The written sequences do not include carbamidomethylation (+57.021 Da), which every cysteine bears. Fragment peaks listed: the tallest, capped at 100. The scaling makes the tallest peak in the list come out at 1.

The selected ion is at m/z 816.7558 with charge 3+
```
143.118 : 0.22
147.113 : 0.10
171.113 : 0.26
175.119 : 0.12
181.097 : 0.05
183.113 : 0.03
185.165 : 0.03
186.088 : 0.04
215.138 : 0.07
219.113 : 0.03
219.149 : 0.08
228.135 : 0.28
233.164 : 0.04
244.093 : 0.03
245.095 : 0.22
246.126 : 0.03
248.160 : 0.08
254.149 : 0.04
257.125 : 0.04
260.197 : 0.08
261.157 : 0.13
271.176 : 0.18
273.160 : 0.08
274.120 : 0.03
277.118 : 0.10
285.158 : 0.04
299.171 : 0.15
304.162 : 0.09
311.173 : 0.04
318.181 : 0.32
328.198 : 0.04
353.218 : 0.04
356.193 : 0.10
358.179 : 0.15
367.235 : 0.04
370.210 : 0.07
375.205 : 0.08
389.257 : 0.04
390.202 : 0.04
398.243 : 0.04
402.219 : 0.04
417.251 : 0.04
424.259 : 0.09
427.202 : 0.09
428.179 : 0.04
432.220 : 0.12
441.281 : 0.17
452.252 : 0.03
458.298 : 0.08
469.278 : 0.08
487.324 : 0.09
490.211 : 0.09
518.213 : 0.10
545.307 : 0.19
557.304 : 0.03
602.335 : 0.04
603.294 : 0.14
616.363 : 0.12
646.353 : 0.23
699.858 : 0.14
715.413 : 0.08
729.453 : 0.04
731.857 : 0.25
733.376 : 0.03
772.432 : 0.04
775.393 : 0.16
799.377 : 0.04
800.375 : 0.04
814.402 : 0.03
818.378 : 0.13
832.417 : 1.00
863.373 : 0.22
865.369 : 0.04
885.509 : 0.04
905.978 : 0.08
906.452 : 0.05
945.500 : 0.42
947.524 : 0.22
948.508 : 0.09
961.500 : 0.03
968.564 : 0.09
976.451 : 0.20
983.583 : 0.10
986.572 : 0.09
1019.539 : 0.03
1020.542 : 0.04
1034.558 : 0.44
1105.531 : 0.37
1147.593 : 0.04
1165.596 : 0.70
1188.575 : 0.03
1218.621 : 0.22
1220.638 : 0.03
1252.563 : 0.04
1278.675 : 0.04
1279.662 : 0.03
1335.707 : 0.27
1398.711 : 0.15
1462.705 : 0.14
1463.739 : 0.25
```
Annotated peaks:
| m/z | ion |
|---|---|
| 143.12 | a2 |
| 171.11 | b2 |
| 175.12 | y1 |
| 228.14 | GLG internal |
| 285.16 | VQG internal |
| 299.17 | QGL internal |
| 304.16 | y2 |
| 318.18 | b3 |
| 356.19 | QGLG internal |
| 358.18 | PM(ox)L internal |
| 375.21 | FVQ internal |
| 389.26 | a4 |
| 398.24 | VQGL internal |
| 417.25 | b4 |
| 432.22 | y3 |
| 518.21 | PM(ox)LC internal |
| 545.31 | b5 |
| 602.34 | b6 |
| 646.35 | y5 |
| 699.86 | y12-CH4SO(2+) |
| 715.41 | b7 |
| 731.86 | y12(2+) |
| 772.43 | b8 |
| 775.39 | y6 |
| 814.40 | y7-H2O |
| 832.42 | y7 |
| 945.50 | y8 |
| 968.56 | b10-H2O |
| 986.57 | b10 |
| 1105.53 | y9 |
| 1218.62 | y10 |
| 1398.71 | y12-CH4SO |
| 1462.71 | y12 |
Candidate: VAFVQGLGLTPM(ox)LCIGETLQER [0.99]
Modified residues: oxidation on M12
Monoisotopic mass: 2447.2553 Da
Mass error: -4.0 ppm
Explained intensity: 48%
Bond coverage: 17 of 21
Observed mass: 2447.246 Da
Stretches of unproven order: V1-A2, L9-T10, P11-M12, T18-L19

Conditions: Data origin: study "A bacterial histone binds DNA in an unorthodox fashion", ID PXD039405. Sample details: organism: Bdellovibrio bacteriovorus; material: cells; extract: whole cell extract; method: Q Exactive, HCD, 120 min gradient. Peptides were generated by digestion with trypsin. Fragmented using HCD.